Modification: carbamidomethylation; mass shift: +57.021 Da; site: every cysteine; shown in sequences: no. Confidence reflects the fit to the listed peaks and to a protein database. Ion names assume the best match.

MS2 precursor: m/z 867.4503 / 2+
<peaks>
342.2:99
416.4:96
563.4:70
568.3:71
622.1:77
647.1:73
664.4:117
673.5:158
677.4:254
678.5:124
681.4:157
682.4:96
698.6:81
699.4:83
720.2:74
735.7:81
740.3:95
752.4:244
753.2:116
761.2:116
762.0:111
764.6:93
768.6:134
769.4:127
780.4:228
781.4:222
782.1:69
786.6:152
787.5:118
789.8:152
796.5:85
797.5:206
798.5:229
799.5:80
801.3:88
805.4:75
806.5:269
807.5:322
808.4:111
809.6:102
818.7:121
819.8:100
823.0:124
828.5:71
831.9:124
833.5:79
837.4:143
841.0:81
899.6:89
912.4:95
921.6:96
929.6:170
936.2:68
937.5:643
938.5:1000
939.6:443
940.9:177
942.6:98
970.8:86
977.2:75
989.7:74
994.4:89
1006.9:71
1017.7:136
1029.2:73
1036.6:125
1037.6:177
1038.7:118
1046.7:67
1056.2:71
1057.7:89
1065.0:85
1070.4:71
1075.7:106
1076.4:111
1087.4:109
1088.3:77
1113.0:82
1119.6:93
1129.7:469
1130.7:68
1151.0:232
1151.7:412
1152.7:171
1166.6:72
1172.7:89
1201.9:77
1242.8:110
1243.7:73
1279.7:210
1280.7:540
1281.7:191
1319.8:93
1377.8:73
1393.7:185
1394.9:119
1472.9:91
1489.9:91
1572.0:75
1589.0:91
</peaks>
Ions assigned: 416.4 -> y4 | 563.4 -> y5 +F | 677.4 -> y6 +N | 806.5 -> y7 +E | 937.5 -> y8 +M | 1036.6 -> y9 +V | 1279.7 -> y11 +EN | 342.2 -> b3 +VNQ | 797.5 -> b7 | 681.4 -> b6-NH3 | 780.4 -> b7-NH3 | 678.5 -> y6 isotope
First choice: VNQIENVMENFGLVK
Posterior probability: 99%
PTMs: none
Molecular formula: C76H124N20O24S
Calculated monoisotopic mass: 1732.8818 Da
Precursor error: +2.4 ppm
Backbone bonds with an ion: 8 of 14
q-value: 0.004
Taxon: Mesomycoplasma hyopneumoniae
Neutral mass: 1732.886 Da
Peptide ends: one end was not made by the enzyme
Residues whose order the peaks leave open: V1-Q3, E5-N6, G12-K15

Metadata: The study's record names Mesomycoplasma hyopneumoniae 232 and Mycoplasma feriruminatoris. Sample details: strain: 232; material: cells; medium: Hayflick medium without glucose with 0.5% sodium pyruvate; time: 48 h growth. The sample was digested using trypsin. Instrument: LTQ Orbitrap Velos (fragmentation by CID). Expect fragment mass errors of up to 0.5 m/z.